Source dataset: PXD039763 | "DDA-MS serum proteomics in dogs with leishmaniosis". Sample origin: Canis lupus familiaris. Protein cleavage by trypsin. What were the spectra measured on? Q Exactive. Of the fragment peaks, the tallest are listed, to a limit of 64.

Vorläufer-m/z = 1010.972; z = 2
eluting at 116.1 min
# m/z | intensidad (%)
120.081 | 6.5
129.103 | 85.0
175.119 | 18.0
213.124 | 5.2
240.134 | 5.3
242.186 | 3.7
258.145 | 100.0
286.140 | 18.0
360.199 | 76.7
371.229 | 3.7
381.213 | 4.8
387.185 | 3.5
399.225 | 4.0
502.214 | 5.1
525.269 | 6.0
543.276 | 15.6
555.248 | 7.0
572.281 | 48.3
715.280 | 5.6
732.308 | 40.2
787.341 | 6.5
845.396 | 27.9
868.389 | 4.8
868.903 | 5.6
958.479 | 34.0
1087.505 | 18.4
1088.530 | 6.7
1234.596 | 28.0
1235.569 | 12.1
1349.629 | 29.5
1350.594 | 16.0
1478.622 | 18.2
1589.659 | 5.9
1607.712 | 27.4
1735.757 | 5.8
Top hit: (cam)-DLKEEDFELLC(cam)PDGQR (confidence 60%); else D(cam)LKEEDFELLC(cam)PDGQR (confidence 15%); else something else (confidence 25%)
The doubt is over which residue is modified.
Observed mass: 2019.929 Da
Matched peaks (top candidate): y1 (175.119), y3 (360.199), y5 (572.281), y6 (732.308), y7 (845.396), y8 (958.479), y9 (1087.505), y10 (1234.596), y11 (1349.629), y13 (1607.712), y14++ (868.389), b2 (286.140), b4 (543.276), b6 (787.341), y5-NH3 (555.248), y6-NH3 (715.280), b4-H2O (525.269), a2 (258.145), internal LK (242.186), internal LKE (371.229), internal KEE (387.185), internal KEED (502.214), imm. F (120.081)